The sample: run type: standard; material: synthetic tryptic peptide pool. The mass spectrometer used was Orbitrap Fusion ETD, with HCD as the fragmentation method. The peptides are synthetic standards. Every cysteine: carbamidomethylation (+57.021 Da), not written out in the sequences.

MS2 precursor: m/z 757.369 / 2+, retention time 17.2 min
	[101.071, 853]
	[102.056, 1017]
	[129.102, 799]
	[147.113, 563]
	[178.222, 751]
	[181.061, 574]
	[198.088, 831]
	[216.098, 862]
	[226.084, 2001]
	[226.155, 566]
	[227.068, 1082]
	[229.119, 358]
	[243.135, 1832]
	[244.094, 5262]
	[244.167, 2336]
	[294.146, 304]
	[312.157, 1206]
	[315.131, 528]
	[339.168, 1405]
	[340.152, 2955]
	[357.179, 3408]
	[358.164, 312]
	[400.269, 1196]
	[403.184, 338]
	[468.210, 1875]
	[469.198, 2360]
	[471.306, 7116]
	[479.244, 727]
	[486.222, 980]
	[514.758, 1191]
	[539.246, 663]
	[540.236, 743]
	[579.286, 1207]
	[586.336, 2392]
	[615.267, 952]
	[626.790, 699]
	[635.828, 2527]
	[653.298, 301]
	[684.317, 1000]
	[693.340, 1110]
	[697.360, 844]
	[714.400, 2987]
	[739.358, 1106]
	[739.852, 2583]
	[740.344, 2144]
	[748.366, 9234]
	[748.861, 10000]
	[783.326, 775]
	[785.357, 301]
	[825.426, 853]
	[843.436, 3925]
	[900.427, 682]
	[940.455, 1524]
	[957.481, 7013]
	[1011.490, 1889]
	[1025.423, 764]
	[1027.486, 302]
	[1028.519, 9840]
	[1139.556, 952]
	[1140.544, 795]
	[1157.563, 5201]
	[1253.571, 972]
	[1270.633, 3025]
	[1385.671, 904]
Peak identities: {"147.11": "y(1) +K", "244.17": "y(2) +P", "400.27": "y(3) +R", "471.31": "y(4) +A", "586.34": "y(5) +D", "714.40": "y(6) +Q", "843.44": "y(7) +E", "957.48": "y(8) +N", "479.24": "y(8)++", "1028.52": "y(9) +A", "514.76": "y(9)++", "1157.56": "y(10) +E", "579.29": "y(10)++", "635.83": "y(11)++ +L", "1385.67": "y(12) +D", "693.34": "y(12)++", "244.09": "b(2) +QD", "357.18": "b(3) +L", "486.22": "b(4) +E", "684.32": "b(12)++", "129.10": "y(1)-H2O", "226.16": "y(2)-H2O", "697.36": "y(6)-NH3", "825.43": "y(7)-H2O", "940.46": "y(8)-NH3", "1011.49": "y(9)-NH3", "1139.56": "y(10)-H2O", "1140.54": "y(10)-NH3", "226.08": "b(2)-H2O", "227.07": "b(2)-NH3", "339.17": "b(3)-H2O", "340.15": "b(3)-NH3", "468.21": "b(4)-H2O", "469.20": "b(4)-NH3", "539.25": "b(5)-H2O", "540.24": "b(5)-NH3", "653.30": "b(6)-H2O", "783.33": "b(7)-NH3", "1025.42": "b(9)-H2O", "626.79": "b(11)-H2O++", "101.07": "a(1)", "216.10": "a(2)", "748.37": "p-H2O++", "748.86": "p-NH3++", "229.12": "int. DL", "243.14": "int. LE", "315.13": "int. EAN", "358.16": "int. DLE", "102.06": "imm. E"}
Interpretation: QDLEANEQDARPK
ID confidence: 0.99
Modifications: none | Elemental formula: C61H100N20O25 | Intensity explained: 87% | Order taken from the database: none